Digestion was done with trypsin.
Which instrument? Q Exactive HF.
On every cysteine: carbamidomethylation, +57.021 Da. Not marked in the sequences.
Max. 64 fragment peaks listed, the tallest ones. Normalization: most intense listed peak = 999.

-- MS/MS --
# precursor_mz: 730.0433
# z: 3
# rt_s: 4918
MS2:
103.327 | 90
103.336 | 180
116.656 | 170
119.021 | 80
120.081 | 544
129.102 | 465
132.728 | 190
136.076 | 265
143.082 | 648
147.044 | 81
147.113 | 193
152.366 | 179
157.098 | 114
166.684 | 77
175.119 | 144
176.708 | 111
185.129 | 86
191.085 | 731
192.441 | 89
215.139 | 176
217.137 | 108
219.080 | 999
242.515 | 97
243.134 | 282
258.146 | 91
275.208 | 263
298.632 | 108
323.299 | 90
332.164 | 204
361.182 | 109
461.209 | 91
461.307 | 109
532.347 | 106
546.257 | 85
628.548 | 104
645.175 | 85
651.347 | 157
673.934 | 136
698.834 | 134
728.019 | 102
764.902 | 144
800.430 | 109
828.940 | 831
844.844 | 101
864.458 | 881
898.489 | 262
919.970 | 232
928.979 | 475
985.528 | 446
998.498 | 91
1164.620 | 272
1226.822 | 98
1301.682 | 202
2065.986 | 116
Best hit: SMIEAGAAGVHFEDQLASVKK
Confidence: 99%
Mods: none | Precursor error: +4.0 ppm | Share of listed intensity explained: 72% | Bond coverage: 12 of 20 | Measured neutral mass: 2187.108 Da | Stretches of unproven order: S1-M2, A8-V10, F12-L16, S18-V19
Assigned peaks:
- 147.11: y1
- 275.21: y2
- 461.31: y4
- 532.35: y5
- 1164.62: y10
- 1301.68: y11
- 651.35: y11²⁺
- 764.90: y14²⁺
- 800.43: y15²⁺
- 828.94: y16²⁺
- 864.46: y17²⁺
- 928.98: y18²⁺
- 985.53: y19²⁺
- 219.08: b2
- 332.16: b3
- 461.21: b4
- 129.10: y1-H2O
- 919.97: y18-H2O²⁺
- 191.09: a2
- 143.08: int AA
- 157.10: int GV
- 185.13: int LA
- 215.14: int IE-CO
- 243.13: int IE
- 258.15: int ASV
- 120.08: imm. F